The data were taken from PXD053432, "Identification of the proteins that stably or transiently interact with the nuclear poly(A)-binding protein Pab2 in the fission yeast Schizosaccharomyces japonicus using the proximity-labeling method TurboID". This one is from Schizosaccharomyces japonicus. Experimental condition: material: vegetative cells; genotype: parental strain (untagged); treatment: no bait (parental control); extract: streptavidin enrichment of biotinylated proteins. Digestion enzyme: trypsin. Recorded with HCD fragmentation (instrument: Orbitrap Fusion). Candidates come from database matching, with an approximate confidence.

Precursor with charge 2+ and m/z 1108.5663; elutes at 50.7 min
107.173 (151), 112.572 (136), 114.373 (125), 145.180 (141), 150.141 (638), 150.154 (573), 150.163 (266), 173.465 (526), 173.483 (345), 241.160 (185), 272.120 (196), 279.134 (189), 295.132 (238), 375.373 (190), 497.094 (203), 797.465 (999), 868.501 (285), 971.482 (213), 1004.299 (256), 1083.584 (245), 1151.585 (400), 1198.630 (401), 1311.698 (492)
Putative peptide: VSDYVQNVIDNTAPANVAIGR
Est. probability: 90%
Formula: C95H154N28O33; Calculated monoisotopic mass: 2215.1233 Da; Matched intensity: 33%; Protein: Eukaryotic translation initiation factor 3 subunit F (tif306, B6K3G3); Position in protein: 230-250; Precursor neutral mass: 2215.118 Da
Peak identities:
mz,ion
797.465,y8
1311.698,y13
1198.630,y12
868.501,y9
1083.584,y11